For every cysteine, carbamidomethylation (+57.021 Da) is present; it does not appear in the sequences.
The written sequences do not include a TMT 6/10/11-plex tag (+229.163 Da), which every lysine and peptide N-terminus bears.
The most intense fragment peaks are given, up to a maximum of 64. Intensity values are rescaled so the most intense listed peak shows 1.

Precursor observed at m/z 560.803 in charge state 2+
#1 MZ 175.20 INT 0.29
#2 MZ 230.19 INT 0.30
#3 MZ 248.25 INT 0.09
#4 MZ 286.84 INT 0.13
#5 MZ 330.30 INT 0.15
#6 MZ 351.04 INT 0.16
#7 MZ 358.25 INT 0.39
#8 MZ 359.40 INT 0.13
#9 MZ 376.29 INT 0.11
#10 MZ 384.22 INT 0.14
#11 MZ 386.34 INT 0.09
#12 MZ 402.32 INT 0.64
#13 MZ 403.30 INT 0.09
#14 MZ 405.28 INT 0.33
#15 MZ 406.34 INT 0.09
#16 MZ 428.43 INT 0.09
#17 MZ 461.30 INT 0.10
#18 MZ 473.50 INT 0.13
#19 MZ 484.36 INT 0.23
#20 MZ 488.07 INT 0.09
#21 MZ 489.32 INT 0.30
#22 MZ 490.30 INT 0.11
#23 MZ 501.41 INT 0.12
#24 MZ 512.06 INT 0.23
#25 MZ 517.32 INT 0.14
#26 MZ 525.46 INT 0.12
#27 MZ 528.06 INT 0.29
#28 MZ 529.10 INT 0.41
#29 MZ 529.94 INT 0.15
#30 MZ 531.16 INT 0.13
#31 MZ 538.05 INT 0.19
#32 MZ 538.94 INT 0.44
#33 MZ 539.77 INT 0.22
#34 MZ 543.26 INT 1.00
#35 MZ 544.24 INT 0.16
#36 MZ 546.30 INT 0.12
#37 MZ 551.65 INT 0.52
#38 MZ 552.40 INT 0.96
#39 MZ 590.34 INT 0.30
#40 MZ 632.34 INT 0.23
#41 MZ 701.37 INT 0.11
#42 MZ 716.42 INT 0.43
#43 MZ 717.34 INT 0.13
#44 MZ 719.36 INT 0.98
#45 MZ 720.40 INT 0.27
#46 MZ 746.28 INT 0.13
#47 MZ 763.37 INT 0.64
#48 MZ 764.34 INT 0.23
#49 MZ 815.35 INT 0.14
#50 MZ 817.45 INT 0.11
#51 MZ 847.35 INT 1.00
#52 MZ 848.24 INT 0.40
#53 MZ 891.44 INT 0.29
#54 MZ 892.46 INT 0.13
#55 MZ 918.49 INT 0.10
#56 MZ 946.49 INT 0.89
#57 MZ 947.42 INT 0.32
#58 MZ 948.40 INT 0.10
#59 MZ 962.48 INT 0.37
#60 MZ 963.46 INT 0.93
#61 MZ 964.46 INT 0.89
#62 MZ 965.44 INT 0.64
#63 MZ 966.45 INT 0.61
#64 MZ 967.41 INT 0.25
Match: QMTEQVR (confidence 99%)
PTMs: only the fixed ones | Elemental formula: C43[13C]4H82N13[15N]O15S | From protein: Nuclear pore complex protein Nup85 (NUP85, Q9BW27) | Residues: 461-467 | Protein's organism: Homo sapiens | Order not fixed by the main ion series: none
Fragment assignments: {"b5+": 847.35, "b4+": 719.36, "b6+": 946.49, "y6+": 763.37, "y3+": 402.32, "p-H2O++": 551.65, "b5+ iso1": 848.24, "b1+": 358.25, "b6+ iso1": 947.42, "b3+": 590.34, "b2+": 489.32, "y1+": 175.20, "b4+ iso1": 720.40, "y6+ iso1": 764.34, "y5+": 632.34, "a1+": 330.30, "y3-H2O+": 384.22, "b1+ iso1": 359.40, "b4-H2O+": 701.37, "b2+ iso1": 490.30, "a6+": 918.49, "a2+": 461.30, "y3+ iso1": 403.30}

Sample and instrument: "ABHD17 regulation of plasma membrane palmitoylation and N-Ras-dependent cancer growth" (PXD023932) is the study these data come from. The sample originates from Homo sapiens. The sample: strain: OCI-AML3; material: cells. Proteins were proteolysed with trypsin. Fragmentation technique: CID. Fragment tolerance: 0.5 m/z.